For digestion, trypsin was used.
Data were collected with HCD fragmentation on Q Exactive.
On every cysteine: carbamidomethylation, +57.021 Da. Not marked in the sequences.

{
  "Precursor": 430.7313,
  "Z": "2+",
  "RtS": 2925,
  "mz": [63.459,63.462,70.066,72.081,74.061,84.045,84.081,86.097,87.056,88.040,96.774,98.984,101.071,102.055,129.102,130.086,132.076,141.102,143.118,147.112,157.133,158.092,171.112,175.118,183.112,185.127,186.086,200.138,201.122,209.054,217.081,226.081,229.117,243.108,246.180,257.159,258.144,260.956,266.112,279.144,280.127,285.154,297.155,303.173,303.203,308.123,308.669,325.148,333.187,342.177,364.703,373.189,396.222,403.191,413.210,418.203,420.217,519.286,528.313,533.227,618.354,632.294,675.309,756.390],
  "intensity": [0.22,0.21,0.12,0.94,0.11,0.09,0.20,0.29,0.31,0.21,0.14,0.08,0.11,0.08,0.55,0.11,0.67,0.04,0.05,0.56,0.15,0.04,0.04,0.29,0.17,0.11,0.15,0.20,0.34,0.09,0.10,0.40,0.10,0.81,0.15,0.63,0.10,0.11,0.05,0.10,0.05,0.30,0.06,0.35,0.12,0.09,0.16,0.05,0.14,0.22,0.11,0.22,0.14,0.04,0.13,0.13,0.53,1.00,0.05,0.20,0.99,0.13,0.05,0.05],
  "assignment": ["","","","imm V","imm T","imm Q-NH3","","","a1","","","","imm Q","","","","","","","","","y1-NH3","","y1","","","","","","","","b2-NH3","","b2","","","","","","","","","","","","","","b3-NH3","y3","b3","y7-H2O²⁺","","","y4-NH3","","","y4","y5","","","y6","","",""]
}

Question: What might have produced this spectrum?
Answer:
  NQVVSGTR (prob. 0.99)

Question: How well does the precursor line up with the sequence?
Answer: The calculated m/z is 430.7329, so the error is -3.6 ppm.